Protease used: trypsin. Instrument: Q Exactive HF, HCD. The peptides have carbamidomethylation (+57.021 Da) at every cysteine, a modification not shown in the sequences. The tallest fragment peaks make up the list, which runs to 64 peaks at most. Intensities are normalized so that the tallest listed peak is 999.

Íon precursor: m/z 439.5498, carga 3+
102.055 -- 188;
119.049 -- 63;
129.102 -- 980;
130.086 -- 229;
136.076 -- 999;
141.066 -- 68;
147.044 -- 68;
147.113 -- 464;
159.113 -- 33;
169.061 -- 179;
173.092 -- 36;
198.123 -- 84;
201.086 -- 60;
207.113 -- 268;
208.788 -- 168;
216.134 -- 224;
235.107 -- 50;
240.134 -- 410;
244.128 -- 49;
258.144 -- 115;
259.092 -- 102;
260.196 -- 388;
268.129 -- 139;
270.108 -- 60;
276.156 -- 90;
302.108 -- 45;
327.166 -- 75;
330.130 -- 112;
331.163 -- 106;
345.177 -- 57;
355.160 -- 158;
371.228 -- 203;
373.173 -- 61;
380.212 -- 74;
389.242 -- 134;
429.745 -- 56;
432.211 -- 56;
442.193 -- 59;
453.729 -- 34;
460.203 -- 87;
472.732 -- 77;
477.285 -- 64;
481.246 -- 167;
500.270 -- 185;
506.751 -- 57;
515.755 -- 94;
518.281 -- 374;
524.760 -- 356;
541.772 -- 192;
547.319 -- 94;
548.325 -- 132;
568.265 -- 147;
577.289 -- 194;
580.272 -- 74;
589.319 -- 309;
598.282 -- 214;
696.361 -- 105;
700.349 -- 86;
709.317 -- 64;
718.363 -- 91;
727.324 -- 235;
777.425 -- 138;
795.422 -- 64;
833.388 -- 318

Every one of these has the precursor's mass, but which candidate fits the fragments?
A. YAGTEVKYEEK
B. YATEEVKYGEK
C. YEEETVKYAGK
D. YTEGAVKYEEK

A
Match counts for b and y ions: 8 for A, 5 for B, 2 for C and 6 for D.

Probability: 99%
Annotated peaks:
102.055 → immonium E
129.102 → y_1-H2O
130.086 → y_1-NH3
136.076 → immonium Y
147.113 → y_1
207.113 → a_2
235.107 → b_2
258.144 → y_2-H2O
276.156 → y_2
453.729 → y_7-H2O 2+
541.772 → y_9 2+
568.265 → y_4
577.289 → y_10 2+
696.361 → y_5
777.425 → y_6-H2O
795.422 → y_6